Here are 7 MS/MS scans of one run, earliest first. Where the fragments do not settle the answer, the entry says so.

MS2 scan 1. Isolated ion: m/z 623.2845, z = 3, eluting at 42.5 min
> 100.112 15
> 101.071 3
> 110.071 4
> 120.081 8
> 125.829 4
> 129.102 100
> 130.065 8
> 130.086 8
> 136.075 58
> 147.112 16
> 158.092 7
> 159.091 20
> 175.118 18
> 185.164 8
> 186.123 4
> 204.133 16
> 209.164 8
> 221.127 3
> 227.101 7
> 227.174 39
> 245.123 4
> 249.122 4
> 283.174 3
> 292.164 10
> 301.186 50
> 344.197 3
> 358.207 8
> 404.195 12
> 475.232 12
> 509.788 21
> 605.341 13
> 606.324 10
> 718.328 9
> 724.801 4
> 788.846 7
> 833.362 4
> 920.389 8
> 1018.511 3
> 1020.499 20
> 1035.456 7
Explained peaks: 147.11 [y1]; 204.13 [y2]; 301.19 [y3]; 404.20 [y4]; 718.33 [y6]; 833.36 [y7]; 920.39 [y8]; 724.80 [y12++]; 788.85 [y13++]; 292.16 [b2]; 129.10 [y1-H2O]; 130.09 [y1-NH3]; 186.12 [y2-H2O]; 283.17 [y3-H2O]; 101.07 [imm Q]; 136.08 [imm Y]; 159.09 [imm W]
Best match: YKKPEC(+71.04)QSDWQCPGK (70%)

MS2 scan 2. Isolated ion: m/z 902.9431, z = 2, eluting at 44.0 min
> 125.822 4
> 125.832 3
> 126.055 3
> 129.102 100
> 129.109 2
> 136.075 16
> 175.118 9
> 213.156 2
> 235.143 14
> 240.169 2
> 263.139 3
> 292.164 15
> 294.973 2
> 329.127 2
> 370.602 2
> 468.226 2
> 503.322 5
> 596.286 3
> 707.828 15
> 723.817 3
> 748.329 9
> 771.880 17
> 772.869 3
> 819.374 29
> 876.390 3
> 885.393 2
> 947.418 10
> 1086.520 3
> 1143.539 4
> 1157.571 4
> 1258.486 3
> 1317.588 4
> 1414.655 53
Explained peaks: 175.12 [y1]; 748.33 [y7]; 876.39 [y8]; 1086.52 [y10]; 1143.54 [y11]; 1317.59 [y12]; 1414.66 [y13]; 707.83 [y13++]; 771.88 [y14++]; 263.14 [b2]; 235.14 [a2]; 292.16 [internal YK]; 329.13 [internal PC(+71.04)G]; 136.08 [imm Y]
Best match: VYKPC(+71.04)GPIQPATCNSR (70%)

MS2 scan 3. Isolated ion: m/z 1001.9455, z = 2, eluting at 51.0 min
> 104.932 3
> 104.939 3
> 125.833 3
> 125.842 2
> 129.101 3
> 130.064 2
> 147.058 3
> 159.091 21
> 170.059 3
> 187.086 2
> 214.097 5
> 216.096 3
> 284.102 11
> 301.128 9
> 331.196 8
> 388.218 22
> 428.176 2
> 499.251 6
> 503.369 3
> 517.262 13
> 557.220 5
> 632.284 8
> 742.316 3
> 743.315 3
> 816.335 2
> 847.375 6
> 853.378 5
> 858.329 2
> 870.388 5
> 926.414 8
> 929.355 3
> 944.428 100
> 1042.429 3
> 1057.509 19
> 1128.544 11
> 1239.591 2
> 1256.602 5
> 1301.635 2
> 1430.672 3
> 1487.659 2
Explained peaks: 1128.54 [y11]; 1430.67 [y14]; 1487.66 [y15]; 301.13 [b2]; 284.10 [b2-NH3]; 858.33 [b8-NH3]; 159.09 [imm W]
Best match: WNNTGCQALPSQDEGPSKA (60%)

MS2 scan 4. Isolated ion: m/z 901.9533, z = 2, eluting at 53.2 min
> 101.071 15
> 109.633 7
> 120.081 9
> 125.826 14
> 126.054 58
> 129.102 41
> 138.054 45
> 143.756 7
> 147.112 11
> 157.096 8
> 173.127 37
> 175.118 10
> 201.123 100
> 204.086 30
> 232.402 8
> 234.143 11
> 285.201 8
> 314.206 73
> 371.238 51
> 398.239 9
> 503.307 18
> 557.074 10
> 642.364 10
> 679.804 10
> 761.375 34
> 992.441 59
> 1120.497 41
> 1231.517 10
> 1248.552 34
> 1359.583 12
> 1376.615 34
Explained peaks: 175.12 [y1]; 371.24 [y3]; 761.38 [y7]; 992.44 [y9]; 1120.50 [y10]; 1248.55 [y11]; 1376.62 [y12]; 201.12 [b2]; 314.21 [b3]; 1359.58 [y12-NH3]; 679.80 [y12-H2O++]; 173.13 [a2]; 101.07 [imm Q]
Best match: SLIIQQQGC(+71.04)SSSEPVR (75%)

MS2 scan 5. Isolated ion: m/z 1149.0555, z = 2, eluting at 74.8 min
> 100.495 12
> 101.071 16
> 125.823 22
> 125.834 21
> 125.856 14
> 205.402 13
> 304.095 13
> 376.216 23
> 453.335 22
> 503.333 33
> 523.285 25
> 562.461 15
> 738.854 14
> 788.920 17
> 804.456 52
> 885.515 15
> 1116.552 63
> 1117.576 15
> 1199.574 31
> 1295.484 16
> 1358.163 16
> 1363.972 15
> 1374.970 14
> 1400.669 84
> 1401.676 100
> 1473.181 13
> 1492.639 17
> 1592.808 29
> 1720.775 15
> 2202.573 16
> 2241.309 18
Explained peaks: 376.22 [y3]; 523.29 [y4]; 804.46 [y7]; 1492.64 [b14]; 1116.55 [precursor-CH4SO++]; 101.07 [imm Q]
Best match: KGDTFSCM(+15.99)VGHEALPLAFTQK as its M+1 isotope (60%)

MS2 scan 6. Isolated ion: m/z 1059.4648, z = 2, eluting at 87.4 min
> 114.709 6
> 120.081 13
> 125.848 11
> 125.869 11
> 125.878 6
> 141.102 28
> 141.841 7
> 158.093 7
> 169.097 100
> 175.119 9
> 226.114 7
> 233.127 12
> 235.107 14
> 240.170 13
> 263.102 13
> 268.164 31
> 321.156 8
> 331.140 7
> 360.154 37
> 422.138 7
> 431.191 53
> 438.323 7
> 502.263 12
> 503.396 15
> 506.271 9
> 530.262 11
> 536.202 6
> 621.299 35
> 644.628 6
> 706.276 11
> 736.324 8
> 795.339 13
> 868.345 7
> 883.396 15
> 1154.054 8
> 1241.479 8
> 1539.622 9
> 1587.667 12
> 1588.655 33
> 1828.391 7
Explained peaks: 736.32 [y6]; 883.40 [y7]; 1588.66 [y13]; 263.10 [b2]; 360.15 [b3]; 431.19 [b4]; 530.26 [b5]; 235.11 [a2]; 502.26 [a5]; 268.16 [internal PAV]; 331.14 [internal SGW]; 706.28 [internal PYSGWD]; 120.08 [imm F]
Best match: DFPAVPYSGWDFNDGKCK(+72.02) (20%); alternatively DFPAVPYSGWDFNDGK(+72.02)CK (15%)
Positional isomers that this scan does not fully resolve.

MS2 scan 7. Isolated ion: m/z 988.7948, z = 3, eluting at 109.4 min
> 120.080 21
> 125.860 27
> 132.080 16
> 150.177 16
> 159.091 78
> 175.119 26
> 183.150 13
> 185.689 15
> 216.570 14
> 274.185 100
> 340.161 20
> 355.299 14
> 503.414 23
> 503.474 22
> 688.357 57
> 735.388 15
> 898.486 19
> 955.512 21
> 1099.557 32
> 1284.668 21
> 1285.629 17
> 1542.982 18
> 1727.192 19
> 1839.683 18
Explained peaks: 175.12 [y1]; 274.19 [y2]; 688.36 [y6]; 898.49 [y8]; 955.51 [y9]; 1099.56 [y11]; 1284.67 [y13]; 340.16 [internal APGN]; 120.08 [imm F]; 159.09 [imm W]
Best match: QLGCGWAMSAPGNAWFGQGSGPIALDDVR as its M+3 isotope (60%); alternatively QLGCGWAMSAPGNAWFGQ(+0.98)GSGPIALDDVR as its M+2 isotope (25%)
Either deamidation, or the instrument picked a heavier isotope.

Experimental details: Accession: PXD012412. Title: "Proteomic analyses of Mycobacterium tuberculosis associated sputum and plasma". Species in the dataset: Mycobacterium tuberculosis and Homo sapiens. Proteomic survey of sputum and blood plasma from people with active tuberculosis, latent tuberculosis and healthy individuals, aiming to find biomarkers that distinguish infection outcomes. Proteins digested by filter-aided sample preparation (FASP) with trypsin; shotgun LC-MS/MS on an Ultimate 3000 nano-LC coupled to a Q Exactive mass spectrometer, data-dependent acquisition. The proteins underwent trypsin digestion. Precursors were fragmented using HCD; instrument: Q Exactive.